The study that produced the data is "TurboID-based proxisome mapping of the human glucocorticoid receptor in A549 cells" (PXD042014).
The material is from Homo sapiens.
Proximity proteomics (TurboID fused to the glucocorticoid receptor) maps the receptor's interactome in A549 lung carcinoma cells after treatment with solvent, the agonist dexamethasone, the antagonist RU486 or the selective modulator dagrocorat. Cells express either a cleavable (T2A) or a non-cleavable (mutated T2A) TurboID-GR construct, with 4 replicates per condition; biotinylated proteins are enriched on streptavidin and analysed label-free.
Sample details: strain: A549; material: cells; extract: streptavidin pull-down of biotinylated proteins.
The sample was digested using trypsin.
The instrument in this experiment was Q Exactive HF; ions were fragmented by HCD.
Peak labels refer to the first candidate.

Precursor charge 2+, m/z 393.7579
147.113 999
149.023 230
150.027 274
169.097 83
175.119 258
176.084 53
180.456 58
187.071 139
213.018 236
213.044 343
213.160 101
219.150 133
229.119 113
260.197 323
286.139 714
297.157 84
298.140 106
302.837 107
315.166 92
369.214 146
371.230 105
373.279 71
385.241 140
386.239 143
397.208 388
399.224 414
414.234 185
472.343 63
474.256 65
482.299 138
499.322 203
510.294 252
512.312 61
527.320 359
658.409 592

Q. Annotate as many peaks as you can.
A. 147.11 y1 +K, 260.20 y2 +L, 373.28 y3 +L, 187.07 b2 +AD, 315.17 b3 +K, 414.23 b4 +V, 527.32 b5 +L, 297.16 b3-H2O, 298.14 b3-NH3, 397.21 b4-NH3, 510.29 b5-NH3, 386.24 a4, 499.32 a5, 385.24 parent-NH3(2+), 213.16 VL internal

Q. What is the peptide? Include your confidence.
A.
#1 ADKVLLK [very high, 98%]

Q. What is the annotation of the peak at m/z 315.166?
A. The peak at m/z 315.166 belongs to b3, i.e. the first 3 residues (ADK), charge 1+.